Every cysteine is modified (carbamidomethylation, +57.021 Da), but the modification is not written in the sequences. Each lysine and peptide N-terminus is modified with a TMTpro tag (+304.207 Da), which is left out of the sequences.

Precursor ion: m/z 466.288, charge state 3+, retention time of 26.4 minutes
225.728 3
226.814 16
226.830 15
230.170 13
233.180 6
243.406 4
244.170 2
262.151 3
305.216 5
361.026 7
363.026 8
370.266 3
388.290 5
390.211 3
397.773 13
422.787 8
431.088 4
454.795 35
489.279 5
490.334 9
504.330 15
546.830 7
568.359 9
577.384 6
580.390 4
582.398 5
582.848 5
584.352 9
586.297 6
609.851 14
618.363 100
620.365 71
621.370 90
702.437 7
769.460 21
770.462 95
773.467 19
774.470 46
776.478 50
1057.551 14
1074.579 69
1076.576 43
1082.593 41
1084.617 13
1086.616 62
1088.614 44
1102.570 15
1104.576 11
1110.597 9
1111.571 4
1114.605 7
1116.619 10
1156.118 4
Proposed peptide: GKNVQSR
Assignment confidence: 0.90
PTMs: only the fixed ones
Explained intensity: 9%
Bonds covered: 4 of 6
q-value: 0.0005
Precursor neutral mass: 1395.842 Da
Identified fragments:
225.728 3 ?
226.814 16 ?
226.830 15 ?
230.170 13 ?
233.180 6 ?
243.406 4 ?
244.170 2 ?
262.151 3 y2+
305.216 5 cleaved tag
361.026 7 ?
363.026 8 ?
370.266 3 ?
388.290 5 ?
390.211 3 y3+
397.773 13 b2++
422.787 8 ?
431.088 4 ?
454.795 35 b3++
489.279 5 y4+
490.334 9 ?
504.330 15 b4++
546.830 7 ?
568.359 9 b5++
577.384 6 ?
580.390 4 ?
582.398 5 ?
582.848 5 ?
584.352 9 ?
586.297 6 y5-NH3+
609.851 14 ?
618.363 100 ?
620.365 71 ?
621.370 90 ?
702.437 7 ?
769.460 21 ?
770.462 95 ?
773.467 19 ?
774.470 46 ?
776.478 50 ?
1057.551 14 ?
1074.579 69 ?
1076.576 43 ?
1082.593 41 ?
1084.617 13 ?
1086.616 62 ?
1088.614 44 ?
1102.570 15 ?
1104.576 11 ?
1110.597 9 ?
1111.571 4 ?
1114.605 7 ?
1116.619 10 ?
1156.118 4 ?

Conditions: Digest: trypsin. Acquisition instrument: Orbitrap Fusion Lumos.